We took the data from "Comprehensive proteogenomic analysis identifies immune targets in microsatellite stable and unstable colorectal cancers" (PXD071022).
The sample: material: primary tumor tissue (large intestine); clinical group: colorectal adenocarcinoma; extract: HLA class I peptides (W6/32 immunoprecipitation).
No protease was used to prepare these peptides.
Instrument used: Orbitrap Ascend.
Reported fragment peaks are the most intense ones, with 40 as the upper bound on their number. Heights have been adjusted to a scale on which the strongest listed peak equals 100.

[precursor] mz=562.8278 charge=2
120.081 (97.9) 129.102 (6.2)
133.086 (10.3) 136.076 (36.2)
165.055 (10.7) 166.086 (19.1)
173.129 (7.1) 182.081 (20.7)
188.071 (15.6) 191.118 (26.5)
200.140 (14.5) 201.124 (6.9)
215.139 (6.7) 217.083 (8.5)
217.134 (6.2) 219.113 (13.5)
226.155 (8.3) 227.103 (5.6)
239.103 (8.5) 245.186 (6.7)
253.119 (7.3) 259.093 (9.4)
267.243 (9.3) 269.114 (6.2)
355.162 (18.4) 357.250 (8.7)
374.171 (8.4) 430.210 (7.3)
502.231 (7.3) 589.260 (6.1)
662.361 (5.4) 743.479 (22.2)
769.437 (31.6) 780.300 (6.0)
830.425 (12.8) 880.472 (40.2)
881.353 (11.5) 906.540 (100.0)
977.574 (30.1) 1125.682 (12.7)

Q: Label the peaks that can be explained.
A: 245.186: y2, 743.479: y6, 906.540: y7, 977.574: y8, 219.113: b2, 880.472: b7, 191.118: a2, 120.081: immonium F, 136.076: immonium Y

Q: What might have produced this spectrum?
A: FAYTRLQLL, confident